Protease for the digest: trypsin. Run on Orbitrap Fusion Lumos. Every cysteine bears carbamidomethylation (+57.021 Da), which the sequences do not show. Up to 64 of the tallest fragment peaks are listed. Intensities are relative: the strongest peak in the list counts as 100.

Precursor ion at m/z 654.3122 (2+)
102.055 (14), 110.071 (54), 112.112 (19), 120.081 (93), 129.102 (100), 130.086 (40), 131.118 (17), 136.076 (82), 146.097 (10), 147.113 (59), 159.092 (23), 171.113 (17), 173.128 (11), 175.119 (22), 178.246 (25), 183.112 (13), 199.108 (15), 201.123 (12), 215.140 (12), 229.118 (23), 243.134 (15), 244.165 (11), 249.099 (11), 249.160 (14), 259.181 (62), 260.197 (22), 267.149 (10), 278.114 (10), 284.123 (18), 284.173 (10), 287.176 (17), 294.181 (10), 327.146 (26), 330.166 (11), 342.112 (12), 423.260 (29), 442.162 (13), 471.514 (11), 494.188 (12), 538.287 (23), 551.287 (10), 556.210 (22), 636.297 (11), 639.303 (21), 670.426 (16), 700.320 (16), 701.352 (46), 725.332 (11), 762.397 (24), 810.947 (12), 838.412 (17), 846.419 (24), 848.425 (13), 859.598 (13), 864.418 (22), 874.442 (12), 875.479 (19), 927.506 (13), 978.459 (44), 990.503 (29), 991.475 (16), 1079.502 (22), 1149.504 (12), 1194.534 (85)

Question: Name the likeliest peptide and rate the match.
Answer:
1. IN[Deamidated]TNYYDYLK (0.99)

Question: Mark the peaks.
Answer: 129.102 y1-H2O; 130.086 y1-NH3; 136.076 Y immonium; 147.113 y1; 201.123 a2; 229.118 b2; 260.197 y2; 330.166 b3; 423.260 y3; 442.162 internal YYD; 494.188 internal N[Deamidated]TNY; 538.287 y4; 701.352 y5; 864.418 y6; 978.459 y7; 1079.502 y8; 1194.534 y9

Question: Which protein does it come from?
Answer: Chain-length determining protein (CTM53_02025, A0AAJ3RR99), residues 117 to 126; it is shared, with other genes numbering 8.

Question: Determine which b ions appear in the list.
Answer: b2 and b3.

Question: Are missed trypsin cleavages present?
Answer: There are none.